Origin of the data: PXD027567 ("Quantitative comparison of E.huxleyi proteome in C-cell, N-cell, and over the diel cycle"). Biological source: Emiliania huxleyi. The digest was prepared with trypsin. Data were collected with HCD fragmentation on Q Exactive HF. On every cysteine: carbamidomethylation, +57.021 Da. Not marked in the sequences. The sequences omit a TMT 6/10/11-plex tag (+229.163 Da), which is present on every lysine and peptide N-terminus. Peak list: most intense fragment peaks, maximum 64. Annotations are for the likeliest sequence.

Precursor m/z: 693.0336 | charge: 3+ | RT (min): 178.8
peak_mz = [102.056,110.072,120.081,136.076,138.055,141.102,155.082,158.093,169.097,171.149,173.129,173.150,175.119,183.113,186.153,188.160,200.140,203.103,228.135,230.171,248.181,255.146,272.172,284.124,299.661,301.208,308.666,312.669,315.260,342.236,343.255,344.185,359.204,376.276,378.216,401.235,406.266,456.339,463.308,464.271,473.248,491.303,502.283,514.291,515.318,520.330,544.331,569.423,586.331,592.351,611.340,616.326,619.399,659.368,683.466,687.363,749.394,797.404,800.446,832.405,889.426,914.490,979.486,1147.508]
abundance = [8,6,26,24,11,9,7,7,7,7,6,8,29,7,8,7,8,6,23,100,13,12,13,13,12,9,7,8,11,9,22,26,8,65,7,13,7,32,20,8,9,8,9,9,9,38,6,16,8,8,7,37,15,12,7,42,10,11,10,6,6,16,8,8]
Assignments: 175.119 y_1, 272.172 y_2, 359.204 y_3, 473.248 y_4, 586.331 y_5, 749.394 y_6, 979.486 y_8, 401.235 b_2, 502.283 b_3, 616.326 b_4, 687.363 b_5, 800.446 b_6, 914.490 b_7, 158.093 y_1-17, 255.146 y_2-17, 659.368 a_5, 102.056 immonium E, 136.076 immonium Y, 230.171 cleaved tag
Best candidate: GNTNALNLATEYLNSPR
Assignment confidence: high
Modified residues: only the fixed ones; Matched intensity: 40%; Bond coverage: 13 of 16; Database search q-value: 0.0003; Precursor neutral mass: 2076.079 Da; Order not fixed by the main ion series: G1-N2, L8-A9, T10-E11